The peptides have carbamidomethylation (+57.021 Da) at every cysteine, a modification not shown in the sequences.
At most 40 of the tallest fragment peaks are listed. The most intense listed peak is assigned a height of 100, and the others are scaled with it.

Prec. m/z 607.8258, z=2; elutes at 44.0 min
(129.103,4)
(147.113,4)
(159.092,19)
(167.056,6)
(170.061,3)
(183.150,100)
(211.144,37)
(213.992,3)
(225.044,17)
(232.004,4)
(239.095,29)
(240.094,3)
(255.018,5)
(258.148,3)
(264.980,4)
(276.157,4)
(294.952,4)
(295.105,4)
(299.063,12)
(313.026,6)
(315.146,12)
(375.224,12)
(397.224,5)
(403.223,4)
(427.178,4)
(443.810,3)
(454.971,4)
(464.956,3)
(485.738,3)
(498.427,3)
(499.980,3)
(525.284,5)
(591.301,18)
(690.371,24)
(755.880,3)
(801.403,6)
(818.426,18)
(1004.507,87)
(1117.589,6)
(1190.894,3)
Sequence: PIWQVSEVEK (0.99)
Formula: C56H87N13O17; Taxon: Homo sapiens; Stretches of unproven order: S6-E7
Annotation: 183.150 (a2) | 1004.507 (y8) | 211.144 (b2) | 690.371 (y6) | 159.092 (Imm-W) | 591.301 (y5) | 818.426 (y7) | 375.224 (y3) | 315.146 (internal WQ) | 1117.589 (y9) | 801.403 (y7-NH3) | 397.224 (b3) | 525.284 (b4) | 147.113 (y1) | 129.103 (y1-H2O) | 276.157 (y2) | 258.148 (y2-H2O)

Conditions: The sample derives from Homo sapiens. Peptides were fragmented with HCD.